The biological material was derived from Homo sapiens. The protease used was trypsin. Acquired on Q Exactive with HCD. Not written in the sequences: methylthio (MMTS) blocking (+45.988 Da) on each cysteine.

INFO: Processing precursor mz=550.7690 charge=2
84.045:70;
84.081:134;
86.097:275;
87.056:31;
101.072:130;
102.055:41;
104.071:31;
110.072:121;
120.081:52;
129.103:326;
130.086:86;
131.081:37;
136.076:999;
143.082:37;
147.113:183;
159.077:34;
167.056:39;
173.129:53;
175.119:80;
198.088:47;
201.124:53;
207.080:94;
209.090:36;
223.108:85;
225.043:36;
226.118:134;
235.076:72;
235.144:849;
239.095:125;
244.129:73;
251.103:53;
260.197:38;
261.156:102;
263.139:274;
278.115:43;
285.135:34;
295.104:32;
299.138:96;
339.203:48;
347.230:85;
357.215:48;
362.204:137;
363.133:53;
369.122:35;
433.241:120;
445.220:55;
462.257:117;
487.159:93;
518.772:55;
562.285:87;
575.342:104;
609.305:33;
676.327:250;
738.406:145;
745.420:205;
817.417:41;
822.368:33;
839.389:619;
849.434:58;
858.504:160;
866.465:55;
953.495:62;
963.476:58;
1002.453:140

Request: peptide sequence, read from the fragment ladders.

Precursor: m/z 550.7690; charge: 2+; neutral mass: 1099.523 Da.

Beginning at water plus a proton (19.018), read the y ions from the C-terminus:
y1 147.113: +128.095 = K
y2 260.197: +113.084 = L/I
y3 347.230: +87.033 = S
y4 462.257: +115.027 = D
y5 575.342: +113.085 = L/I
y6 738.406: +163.064 = Y
y7 866.465: +128.059 = Q
y8 953.495: +87.030 = S
Intact peptide (MH+) less the final y ion: 147.04 = M(+15.99)

b-ion series, N-terminus onward, starting at 1.007 (a proton):
b2 235.076: +234.069 = a gap that fits M(+15.99) + S (order open)
b3 363.133: +128.057 = Q

The peptide in the match is M(ox)SQYLDSLK, at 1099.522 Da by calculation. The masses do not tell L from I, so that choice is not read from the ladders.

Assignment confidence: 99%
Fragment matches:
147.113 y1
260.197 y2
347.230 y3
462.257 y4
575.342 y5
738.406 y6
866.465 y7
953.495 y8
235.076 b2
363.133 b3
129.103 y1-H2O
130.086 y1-NH3
849.434 y7-NH3
299.138 b3-CH4SO
207.080 a2
518.772 precursor-CH4SO 2+
84.045 Imm-Q-NH3
84.081 Imm-K-NH3
86.097 Imm-L/I
101.072 Imm-Q
136.076 Imm-Y